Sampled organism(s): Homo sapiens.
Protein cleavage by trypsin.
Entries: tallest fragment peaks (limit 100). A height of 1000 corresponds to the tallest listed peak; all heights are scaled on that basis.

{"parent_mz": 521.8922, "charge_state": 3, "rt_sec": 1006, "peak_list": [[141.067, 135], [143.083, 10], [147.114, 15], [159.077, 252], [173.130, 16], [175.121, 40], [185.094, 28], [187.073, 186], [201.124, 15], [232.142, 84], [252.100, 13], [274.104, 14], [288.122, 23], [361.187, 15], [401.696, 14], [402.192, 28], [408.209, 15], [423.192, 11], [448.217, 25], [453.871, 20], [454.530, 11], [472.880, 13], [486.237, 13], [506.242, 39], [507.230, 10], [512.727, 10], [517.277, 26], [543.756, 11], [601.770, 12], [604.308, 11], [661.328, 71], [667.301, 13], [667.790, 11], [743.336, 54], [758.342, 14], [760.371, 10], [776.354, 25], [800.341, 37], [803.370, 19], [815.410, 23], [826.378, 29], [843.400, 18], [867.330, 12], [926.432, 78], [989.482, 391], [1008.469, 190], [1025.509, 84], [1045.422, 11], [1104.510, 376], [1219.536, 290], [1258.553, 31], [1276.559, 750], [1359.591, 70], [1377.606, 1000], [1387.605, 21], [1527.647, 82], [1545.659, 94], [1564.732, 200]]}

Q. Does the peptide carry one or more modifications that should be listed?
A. Modifications to report: none.

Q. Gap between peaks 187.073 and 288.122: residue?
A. Between the peaks lies a gap of 101.049, matching threonine (T), for which the residue mass is 101.048.

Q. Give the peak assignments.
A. 175.12 [y1+] | 232.14 [y2+] | 361.19 [y3+] | 448.22 [y4+] | 604.31 [y6+] | 661.33 [y7+] | 776.35 [y8+] | 989.48 [y10+] | 1104.51 [y11+] | 1219.54 [y12+] | 1276.56 [y13+] | 1377.61 [y14+] | 187.07 [b2+] | 288.12 [b3+] | 758.34 [y8-H2O+] | 486.24 [y10-H2O++] | 543.76 [y11-H2O++] | 1258.55 [y13-H2O+] | 1359.59 [y14-H2O+] | 159.08 [a2+] | 274.10 [int TGD]

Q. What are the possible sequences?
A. GETGDDGRDGVGSEGR - 0.99

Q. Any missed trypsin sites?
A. 1 missed, following R8.

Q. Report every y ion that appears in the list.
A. y1, y2, y3, y4, y6, y7, y8, y10, y11, y12, y13 and y14.

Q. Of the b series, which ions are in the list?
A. b2 and b3.